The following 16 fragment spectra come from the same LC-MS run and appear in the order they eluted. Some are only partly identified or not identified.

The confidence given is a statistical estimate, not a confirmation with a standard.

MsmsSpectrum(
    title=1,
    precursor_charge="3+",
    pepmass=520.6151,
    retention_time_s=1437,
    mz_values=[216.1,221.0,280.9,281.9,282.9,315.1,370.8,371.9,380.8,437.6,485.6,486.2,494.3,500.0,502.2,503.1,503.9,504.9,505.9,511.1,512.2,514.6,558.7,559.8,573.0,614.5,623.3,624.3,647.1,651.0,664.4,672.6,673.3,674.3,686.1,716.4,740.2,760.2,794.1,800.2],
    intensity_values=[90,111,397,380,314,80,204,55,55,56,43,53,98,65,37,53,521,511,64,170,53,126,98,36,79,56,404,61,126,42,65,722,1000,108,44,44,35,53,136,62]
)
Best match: SKVEELNLEENKK [99%]
Calculated mass: 1558.8203 Da
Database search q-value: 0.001
Fragment assignments: y11++ at 673.3, y10++ at 623.3, y5 at 647.1, prec-H2O+++ at 514.6, y9++ at 558.7, y8++ at 494.3, b2 at 216.1, b3 at 315.1, b5 at 573.0, y4-H2O at 500.0, b7 at 800.2, y7++ at 437.6, y6++ at 380.8, y6 at 760.2, b6 at 686.1

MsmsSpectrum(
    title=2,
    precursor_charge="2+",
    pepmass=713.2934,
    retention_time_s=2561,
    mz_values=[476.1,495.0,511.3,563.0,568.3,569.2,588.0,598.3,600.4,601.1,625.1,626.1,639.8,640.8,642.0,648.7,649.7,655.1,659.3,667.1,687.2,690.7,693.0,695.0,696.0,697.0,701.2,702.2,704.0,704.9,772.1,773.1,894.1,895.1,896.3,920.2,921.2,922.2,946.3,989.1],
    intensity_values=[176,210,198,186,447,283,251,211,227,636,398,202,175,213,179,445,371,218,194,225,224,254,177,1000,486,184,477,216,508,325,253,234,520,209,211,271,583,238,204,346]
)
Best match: (+42.01)-SC(+57.02)FGC(+57.02)FGGGAAHR [99%]
Calculated mass: 1424.5714 Da
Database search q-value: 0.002
Fragment assignments: prec-H2O++ at 704.0, y6 at 568.3, y12++ at 648.7, y7 at 625.1, y10 at 989.1, y8 at 772.1, y10++ at 495.0, y5 at 511.3, b4-H2O at 476.1

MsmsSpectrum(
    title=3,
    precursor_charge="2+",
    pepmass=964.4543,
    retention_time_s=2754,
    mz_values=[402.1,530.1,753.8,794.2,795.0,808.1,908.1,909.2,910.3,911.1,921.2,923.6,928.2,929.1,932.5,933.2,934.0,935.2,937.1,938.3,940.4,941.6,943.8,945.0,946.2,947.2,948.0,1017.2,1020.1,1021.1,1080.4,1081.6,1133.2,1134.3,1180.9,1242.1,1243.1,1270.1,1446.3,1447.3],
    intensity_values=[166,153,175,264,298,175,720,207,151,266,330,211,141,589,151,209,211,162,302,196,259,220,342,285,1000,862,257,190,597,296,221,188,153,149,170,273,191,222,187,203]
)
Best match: DATQEIHLPDYDQPASK [90%]
Calculated mass: 1926.8959 Da
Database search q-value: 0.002
Fragment assignments: b8 at 908.1, y9 at 1020.1, b7 at 795.0, y9 13C at 1021.1, y11 at 1270.1, b8 13C at 909.2, y7 at 808.1, y4 at 402.1, y5 at 530.1, y10 at 1133.2

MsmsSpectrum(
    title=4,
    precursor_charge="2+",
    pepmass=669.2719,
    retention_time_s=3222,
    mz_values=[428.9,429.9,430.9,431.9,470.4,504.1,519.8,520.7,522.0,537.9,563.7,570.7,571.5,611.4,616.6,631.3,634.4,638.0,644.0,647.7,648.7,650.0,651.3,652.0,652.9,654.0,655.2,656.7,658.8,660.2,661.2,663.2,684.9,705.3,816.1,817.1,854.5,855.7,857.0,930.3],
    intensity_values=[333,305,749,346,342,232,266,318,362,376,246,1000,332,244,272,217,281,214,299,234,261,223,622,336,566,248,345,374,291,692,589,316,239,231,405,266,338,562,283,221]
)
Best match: YDDGAMFFDEK [90%]
Calculated mass: 1336.5282 Da
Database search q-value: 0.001
Fragment assignments: prec-H2O++ at 660.2, b6 at 652.9, y6 at 816.1, y4 at 537.9, b5 at 522.0, y6 13C at 817.1, b6 13C at 654.0, y5 at 684.9, b5-H2O at 504.1

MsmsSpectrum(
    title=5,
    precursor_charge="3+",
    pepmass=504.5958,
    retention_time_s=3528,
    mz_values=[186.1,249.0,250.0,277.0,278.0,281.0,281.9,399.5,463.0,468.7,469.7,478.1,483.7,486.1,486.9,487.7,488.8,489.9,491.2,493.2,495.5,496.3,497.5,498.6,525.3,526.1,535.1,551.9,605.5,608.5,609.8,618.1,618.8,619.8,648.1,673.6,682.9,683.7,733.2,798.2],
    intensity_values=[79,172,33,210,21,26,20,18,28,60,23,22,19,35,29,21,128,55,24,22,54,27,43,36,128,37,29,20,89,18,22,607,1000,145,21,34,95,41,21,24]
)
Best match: FEWLC(+57.02)QLYKPK [99%]
Calculated mass: 1510.7643 Da
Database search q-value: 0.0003
Fragment assignments: y9++ at 618.8, b2 at 277.0, a2 at 249.0, y8++ at 525.3, b7++ at 488.8, y10++ at 682.9, y7++ at 468.7, y4 at 535.1, b3 at 463.0, y5 at 648.1

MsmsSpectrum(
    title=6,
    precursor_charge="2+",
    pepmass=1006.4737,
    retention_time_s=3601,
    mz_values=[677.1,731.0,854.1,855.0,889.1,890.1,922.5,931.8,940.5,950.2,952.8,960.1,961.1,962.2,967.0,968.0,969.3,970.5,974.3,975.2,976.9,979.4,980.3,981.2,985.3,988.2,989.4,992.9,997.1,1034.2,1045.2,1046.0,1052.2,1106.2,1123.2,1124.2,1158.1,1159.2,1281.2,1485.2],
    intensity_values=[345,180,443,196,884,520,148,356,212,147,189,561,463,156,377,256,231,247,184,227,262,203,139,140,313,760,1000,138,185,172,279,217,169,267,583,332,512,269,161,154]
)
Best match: SNVILGM(+15.99)TGYAPDPEEFR [90%]
Calculated mass: 2010.9357 Da
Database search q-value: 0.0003
Fragment assignments: y7 at 889.1, y9 at 1123.2, y8 at 960.1, y7 13C at 890.1, y5 at 677.1, y9 13C at 1124.2, y9-NH3 or b11-NH3 at 1106.2, prec-H2O++ at 997.1, b7 at 731.0, b10-H2O at 1034.2, b10 at 1052.2, y11 at 1281.2

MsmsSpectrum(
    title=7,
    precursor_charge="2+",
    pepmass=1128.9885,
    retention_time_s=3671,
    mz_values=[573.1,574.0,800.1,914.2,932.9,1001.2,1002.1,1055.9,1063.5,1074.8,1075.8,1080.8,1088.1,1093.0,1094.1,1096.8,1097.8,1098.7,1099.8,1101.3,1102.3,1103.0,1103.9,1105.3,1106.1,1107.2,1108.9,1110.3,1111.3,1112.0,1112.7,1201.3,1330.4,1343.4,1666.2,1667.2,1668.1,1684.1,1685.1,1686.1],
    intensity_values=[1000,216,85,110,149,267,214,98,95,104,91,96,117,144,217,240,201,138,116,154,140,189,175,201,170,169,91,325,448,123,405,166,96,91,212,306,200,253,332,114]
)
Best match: EC(+57.02)QC(+57.02)FAMESISNNIPSVDR [90%]
Calculated mass: 2255.9609 Da
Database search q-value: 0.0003
Fragment assignments: y5 at 573.1, y9 at 1001.2, y5 13C at 574.0, y9 13C at 1002.1, y11 at 1201.3, y8 at 914.2, y12 at 1330.4, b11 at 1343.4, y7 at 800.1

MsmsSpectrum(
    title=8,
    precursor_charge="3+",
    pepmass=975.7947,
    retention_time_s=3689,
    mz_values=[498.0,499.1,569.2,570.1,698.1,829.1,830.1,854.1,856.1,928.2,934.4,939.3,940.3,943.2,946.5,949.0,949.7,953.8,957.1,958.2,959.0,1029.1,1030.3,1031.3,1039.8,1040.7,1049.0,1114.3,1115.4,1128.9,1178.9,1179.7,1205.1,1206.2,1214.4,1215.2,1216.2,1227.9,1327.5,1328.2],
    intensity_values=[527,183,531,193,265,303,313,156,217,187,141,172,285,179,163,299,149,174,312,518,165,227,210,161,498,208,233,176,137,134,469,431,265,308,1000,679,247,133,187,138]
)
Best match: VAAASAAQC(+57.02)LHAPM(+15.99)VDTWTVMEAPEPR [90%]
Calculated mass: 2924.3619 Da
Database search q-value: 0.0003
Fragment assignments: b23++ at 1214.4, y5 at 569.2, y4 at 498.0, b22++ at 1178.9, b9 at 830.1, y7 at 829.1, b18++ at 949.0, y6 at 698.1, b20++ at 1049.0, b17++ at 856.1, y5 13C at 570.1, b25++ at 1327.5, y8 at 928.2, y4 13C at 499.1, b10 at 943.2, b21++ at 1114.3, y19++ at 1128.9, y21++ at 1227.9

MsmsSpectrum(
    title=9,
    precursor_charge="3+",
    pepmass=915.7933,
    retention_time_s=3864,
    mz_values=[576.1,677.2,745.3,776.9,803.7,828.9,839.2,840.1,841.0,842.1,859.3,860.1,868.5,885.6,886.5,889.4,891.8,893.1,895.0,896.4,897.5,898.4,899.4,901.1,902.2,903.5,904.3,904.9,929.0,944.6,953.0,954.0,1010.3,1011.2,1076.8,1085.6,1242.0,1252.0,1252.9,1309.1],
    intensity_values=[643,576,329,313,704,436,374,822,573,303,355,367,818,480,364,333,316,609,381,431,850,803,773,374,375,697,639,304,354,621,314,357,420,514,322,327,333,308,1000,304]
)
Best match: QIFSEFTGGTKPVDEVGLYTGTGDVK [90%]
Calculated mass: 2744.3545 Da
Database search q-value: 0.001
Fragment assignments: y24++ at 1252.9, y8 at 840.1, b16++ at 868.5, y6 at 576.1, y7 at 677.2, y8 13C at 841.0, y10 at 1010.3, y16++ at 839.2, b20++ at 1085.6, y25++ at 1309.1

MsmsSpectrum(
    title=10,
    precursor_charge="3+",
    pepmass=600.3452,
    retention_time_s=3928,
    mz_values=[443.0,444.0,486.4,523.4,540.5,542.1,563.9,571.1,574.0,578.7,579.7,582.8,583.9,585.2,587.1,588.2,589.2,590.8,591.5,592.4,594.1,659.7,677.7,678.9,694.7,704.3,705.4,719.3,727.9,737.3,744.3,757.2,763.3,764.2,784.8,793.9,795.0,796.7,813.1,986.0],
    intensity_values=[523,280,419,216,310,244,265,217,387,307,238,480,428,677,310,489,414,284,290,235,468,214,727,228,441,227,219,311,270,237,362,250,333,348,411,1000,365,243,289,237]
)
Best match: IVVVGAGSAGLGVLNM(+15.99)AVR [90%]
Calculated mass: 1798.0135 Da
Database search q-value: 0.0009
Fragment assignments: y17++ at 793.9, y5-H2O or b14-H2O++ at 588.2, y15++ at 694.7, y16++ at 744.3, b17++ at 763.3, y6 at 719.3, b18++ at 813.1, b16++ at 727.9, y10++ at 523.4

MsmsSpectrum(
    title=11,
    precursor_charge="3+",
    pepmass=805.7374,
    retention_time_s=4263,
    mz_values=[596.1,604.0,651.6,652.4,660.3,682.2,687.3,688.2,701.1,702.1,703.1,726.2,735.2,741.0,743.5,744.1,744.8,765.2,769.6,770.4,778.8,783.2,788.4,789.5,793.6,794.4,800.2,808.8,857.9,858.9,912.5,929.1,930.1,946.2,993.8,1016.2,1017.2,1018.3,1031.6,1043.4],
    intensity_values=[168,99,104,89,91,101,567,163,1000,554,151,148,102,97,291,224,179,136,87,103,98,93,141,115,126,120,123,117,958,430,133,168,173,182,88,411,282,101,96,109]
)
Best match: SPTAPDLSC(+57.02)PLYAIEVPSEVNR [90%]
Calculated mass: 2414.1788 Da
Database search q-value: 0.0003
Fragment assignments: y6 at 701.1, b16++ at 857.9, b13++ at 687.3, y6 13C at 702.1, y13++ or b14++ at 744.1, b9 or y8 at 929.1, y7 at 800.2, b12++ at 651.6, b7 at 682.2, y5 at 604.0

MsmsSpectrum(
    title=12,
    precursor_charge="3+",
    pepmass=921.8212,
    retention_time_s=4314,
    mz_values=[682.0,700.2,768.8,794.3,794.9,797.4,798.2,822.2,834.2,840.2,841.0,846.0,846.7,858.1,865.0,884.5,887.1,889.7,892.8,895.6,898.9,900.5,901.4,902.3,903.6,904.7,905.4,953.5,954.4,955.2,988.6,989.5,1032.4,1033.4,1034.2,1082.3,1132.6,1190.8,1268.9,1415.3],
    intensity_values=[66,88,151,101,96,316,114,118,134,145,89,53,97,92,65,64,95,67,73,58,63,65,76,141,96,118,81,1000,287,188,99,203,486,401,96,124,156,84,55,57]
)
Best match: LLSGETVSAPSQPPETVVHNIVFWR [90%]
Calculated mass: 2762.4392 Da
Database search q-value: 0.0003
Fragment assignments: y16++ at 953.5, y18++ at 1032.4, y13++ at 797.4, y20++ at 1132.6, b9-H2O at 840.2, y6 at 834.2, y19++ at 1082.3, y15++ at 904.7, b16++ or y21+++ at 798.2, y17++ at 988.6, b9 at 858.1, b9-H2O 13C at 841.0, b7 at 700.2, b7-H2O at 682.0, y23++ at 1268.9

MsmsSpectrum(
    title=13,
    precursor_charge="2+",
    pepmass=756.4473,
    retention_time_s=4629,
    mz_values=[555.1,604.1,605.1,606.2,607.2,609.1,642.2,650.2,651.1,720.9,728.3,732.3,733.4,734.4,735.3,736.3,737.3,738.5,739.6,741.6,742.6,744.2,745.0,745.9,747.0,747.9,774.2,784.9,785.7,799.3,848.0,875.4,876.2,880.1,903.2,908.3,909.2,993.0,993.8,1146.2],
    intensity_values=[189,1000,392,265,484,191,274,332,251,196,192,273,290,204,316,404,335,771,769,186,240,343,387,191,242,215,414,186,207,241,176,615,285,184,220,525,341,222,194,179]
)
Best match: VILGLLEGLPTMQK [90%]
Calculated mass: 1510.8793 Da
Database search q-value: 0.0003
Fragment assignments: y5 at 604.1, b7 at 738.5, b9 at 908.3, y7 at 774.2, y5 13C at 605.1, b9 13C at 909.2, y12++ at 650.2, y8 at 903.2, b6 at 609.1

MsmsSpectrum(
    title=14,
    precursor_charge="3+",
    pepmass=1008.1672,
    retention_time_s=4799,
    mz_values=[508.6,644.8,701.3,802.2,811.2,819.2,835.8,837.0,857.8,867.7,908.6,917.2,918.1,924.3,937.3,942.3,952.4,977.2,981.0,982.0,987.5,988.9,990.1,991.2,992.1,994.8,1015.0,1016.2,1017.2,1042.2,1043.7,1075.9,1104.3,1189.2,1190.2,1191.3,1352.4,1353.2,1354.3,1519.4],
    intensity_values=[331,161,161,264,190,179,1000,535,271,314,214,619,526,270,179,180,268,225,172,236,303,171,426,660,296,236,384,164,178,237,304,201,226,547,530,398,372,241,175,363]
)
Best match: AM(+15.99)VLQGAEILFYPTAIGSEPQDQGLDSR [90%]
Calculated mass: 3021.4754 Da
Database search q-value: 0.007
Fragment assignments: y16++ at 835.8, y18++ at 991.2, y17++ at 917.2, b11 at 1189.2, y9 at 1015.0, b12 at 1352.4, b16++ at 867.7, b20-H2O++ at 1043.7, b15-H2O++ at 802.2, b12 13C at 1353.2, b10 at 1042.2, y20++ at 1104.3, y17-NH3++ or y17-H2O++ at 908.6, b15++ at 811.2, y9 13C at 1016.2, y13++ at 701.3, y12++ at 644.8

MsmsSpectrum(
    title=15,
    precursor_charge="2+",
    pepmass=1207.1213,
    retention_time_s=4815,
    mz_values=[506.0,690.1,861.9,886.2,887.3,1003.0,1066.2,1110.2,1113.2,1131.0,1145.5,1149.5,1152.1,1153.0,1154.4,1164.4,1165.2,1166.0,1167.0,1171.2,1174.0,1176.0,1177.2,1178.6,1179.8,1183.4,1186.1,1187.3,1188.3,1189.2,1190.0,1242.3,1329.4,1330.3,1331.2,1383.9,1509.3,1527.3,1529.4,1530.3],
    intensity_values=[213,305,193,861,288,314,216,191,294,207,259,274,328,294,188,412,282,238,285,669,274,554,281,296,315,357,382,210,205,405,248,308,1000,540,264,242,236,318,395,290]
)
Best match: AVGEDILDATVSENLPVLATEEK [90%]
Calculated mass: 2412.2272 Da
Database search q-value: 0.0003
Fragment assignments: y12 at 1329.4, y8 at 886.2, b12 at 1171.2, y12 13C at 1330.3, y14 at 1529.4, b15 at 1527.3, y11 at 1242.3, y6 at 690.1, y10 at 1113.2, y14 13C at 1530.3, y8 13C at 887.3, b15-H2O at 1509.3, b11-H2O at 1066.2, y4 at 506.0

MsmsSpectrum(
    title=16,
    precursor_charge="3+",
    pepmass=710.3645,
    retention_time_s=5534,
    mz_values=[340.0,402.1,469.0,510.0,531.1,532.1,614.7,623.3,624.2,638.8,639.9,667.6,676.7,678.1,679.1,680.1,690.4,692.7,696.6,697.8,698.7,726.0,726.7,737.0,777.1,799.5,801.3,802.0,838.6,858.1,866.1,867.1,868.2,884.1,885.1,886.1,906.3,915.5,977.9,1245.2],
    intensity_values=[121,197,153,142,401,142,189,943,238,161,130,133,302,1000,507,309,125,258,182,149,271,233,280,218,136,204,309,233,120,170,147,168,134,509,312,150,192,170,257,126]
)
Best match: EAVDLENIPIEEVFENLR [70%]; alternatively EAVDLENIPLEEVFENLR [30%]
The I/L forms fit the peaks equally well.
Fragment assignments (top candidate): y5 at 678.1, y10++ at 623.3, b8 at 884.1, y5 13C at 679.1, y4 at 531.1, b8 13C at 885.1, y13++ at 801.3, b12++ at 676.7, b13++ at 726.7, b17++ at 977.9, y12++ at 737.0, y3 at 402.1, y7 at 906.3, y14++ at 858.1, y15++ at 915.5, y4 13C at 532.1, b5-H2O at 510.0, y6 at 777.1

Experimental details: Untargeted LC-MS runs of samples labelled Opuntia (prickly pear cactus), in two groups coded E and EndoR that were acquired on different occasions. Proteins were digested with trypsin. The spectra were recorded with CID fragmentation. Fragment masses are of low resolution, good to about 0.5 m/z.